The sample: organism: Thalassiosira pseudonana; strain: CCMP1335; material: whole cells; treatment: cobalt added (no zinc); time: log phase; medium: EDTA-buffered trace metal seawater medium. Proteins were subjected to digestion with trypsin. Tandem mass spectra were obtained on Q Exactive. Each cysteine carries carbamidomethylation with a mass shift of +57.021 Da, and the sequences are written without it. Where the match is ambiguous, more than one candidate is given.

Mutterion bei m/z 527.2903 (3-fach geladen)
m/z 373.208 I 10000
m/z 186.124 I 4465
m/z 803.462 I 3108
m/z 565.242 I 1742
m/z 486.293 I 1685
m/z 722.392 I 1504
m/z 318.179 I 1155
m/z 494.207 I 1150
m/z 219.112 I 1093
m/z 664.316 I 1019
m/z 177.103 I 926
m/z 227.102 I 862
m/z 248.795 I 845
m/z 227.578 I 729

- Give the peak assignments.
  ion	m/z
b2	219.11
PE internal	227.10
LGF internal	318.18
y3	373.21
y4	486.29
b4	494.21
b5	565.24
b6	664.32
y7	803.46

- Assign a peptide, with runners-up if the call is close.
  - FAQM[Oxidation]AVLGFIIPEK (prob. 99%)

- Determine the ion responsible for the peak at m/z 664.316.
  The annotation at m/z 664.316 is b6, which stands for the first 6 residues (FAQMAV), charge 1+.

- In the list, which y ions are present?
  y3, y4 and y7.

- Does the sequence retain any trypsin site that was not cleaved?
  There are none.